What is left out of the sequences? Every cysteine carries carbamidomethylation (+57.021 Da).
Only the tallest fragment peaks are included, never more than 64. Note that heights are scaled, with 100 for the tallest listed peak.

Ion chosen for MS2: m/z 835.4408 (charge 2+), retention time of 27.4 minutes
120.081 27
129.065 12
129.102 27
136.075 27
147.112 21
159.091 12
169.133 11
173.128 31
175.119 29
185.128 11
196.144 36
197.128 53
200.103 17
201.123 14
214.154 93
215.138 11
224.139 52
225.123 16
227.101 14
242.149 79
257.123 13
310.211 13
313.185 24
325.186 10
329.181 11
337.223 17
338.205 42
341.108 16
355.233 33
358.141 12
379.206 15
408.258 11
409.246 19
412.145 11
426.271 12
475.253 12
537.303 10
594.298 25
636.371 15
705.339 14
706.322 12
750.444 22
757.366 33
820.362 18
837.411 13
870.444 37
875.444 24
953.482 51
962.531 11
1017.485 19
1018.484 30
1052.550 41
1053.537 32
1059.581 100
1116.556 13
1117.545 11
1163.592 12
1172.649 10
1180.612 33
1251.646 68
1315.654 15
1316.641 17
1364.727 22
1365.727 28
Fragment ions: imm F 120.081, imm Y 136.075, y1 175.119, int IA 185.128, int AQ 200.103, a2 214.154, b2-H2O 224.139, b2-NH3 225.123, b2 242.149, int IAQ 313.185, b3-H2O 337.223, b3-NH3 338.205, b3 355.233, y3 379.206, b4-H2O 408.258, b4-NH3 409.246, b4 426.271, b5-NH3 537.303, y5 594.298, b6-NH3 636.371, y6 757.366, y7 870.444, y8-CH4SO 953.482, y8 1017.485, y9-CH4SO 1052.550, y9 1116.556, b10 1163.592, y10-CH4SO 1180.612, y11-CH4SO 1251.646, y11 1315.654, y12-CH4SO 1364.727, y12-CH4SO M+1 1365.727
Best candidate: QLIAQVM(+15.99)LYSQGFR, probability 0.99
Modifications: oxidation on M7 | Elemental formula: C75H120N20O21S | Backbone bonds with an ion: 11 of 13 | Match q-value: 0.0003 | Order not shown by the fragments: Q1-L2, G12-F13

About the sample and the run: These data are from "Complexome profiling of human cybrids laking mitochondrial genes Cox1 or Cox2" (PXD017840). The origin of the sample is Homo sapiens. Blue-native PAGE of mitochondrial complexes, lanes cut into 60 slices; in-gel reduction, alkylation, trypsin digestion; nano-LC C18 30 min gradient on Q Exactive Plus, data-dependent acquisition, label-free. Recorded for this sample: run type: fraction series; strain: 143B osteosarcoma-derived cybrid; genotype: lacking mitochondrial MT-CO2 (Cox2); extract: blue-native gel slice, in-gel tryptic digest; fraction: 36. The proteins were cleaved with trypsin. Fragmentation | HCD.